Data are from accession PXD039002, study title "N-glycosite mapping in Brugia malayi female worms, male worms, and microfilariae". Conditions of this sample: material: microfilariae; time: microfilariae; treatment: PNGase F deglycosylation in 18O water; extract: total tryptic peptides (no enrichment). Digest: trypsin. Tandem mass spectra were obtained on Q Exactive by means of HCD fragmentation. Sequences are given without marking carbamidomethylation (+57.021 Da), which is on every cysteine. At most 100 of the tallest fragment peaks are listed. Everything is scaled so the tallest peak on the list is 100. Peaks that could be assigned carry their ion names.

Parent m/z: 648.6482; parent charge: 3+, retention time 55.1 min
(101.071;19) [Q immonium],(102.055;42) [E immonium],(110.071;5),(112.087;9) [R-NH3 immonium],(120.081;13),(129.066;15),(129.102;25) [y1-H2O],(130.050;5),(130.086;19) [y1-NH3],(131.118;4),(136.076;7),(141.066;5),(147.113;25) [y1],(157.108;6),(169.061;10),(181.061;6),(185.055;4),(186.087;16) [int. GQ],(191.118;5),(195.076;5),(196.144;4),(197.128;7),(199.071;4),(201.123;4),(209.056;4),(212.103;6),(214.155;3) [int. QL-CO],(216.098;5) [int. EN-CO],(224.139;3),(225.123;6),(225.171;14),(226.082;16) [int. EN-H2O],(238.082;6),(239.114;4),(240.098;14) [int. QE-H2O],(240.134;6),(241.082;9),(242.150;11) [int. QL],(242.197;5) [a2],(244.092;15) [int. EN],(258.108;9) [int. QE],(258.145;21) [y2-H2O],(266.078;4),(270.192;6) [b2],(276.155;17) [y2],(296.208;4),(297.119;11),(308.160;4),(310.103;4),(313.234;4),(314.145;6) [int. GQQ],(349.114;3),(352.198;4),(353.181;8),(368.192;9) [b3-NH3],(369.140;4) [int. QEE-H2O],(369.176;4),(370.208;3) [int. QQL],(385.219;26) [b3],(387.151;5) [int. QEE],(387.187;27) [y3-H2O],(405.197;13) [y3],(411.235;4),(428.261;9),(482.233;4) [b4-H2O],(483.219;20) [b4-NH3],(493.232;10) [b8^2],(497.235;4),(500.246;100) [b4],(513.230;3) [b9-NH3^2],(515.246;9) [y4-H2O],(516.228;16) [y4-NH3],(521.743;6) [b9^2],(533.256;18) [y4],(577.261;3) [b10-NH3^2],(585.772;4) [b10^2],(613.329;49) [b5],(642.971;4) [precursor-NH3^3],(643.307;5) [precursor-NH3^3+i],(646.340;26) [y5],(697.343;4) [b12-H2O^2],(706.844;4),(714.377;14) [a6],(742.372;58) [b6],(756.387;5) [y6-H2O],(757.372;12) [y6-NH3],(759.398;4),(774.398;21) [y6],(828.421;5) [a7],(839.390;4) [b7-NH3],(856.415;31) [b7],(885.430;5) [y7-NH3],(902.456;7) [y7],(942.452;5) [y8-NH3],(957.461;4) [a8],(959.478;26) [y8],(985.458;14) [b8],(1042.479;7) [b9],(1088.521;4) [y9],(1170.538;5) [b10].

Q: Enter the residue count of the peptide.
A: It has 16 residues.

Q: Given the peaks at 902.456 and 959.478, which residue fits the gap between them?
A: Taking the difference yields 57.022, in agreement with glycine (G), residue mass 57.021.

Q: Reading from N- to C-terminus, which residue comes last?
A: K, that is, lysine.

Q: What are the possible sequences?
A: RLDDLENEGQQLQEEK
Posterior probability: 0.99

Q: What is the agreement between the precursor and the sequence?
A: That is an error of -0.2 ppm, since the calculated m/z is 648.6483.

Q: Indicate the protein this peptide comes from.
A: Spectrin beta chain (Bma-unc-70, A0A1I9G2K0), residues 747 to 762 (other genes whose proteins hold it: 1).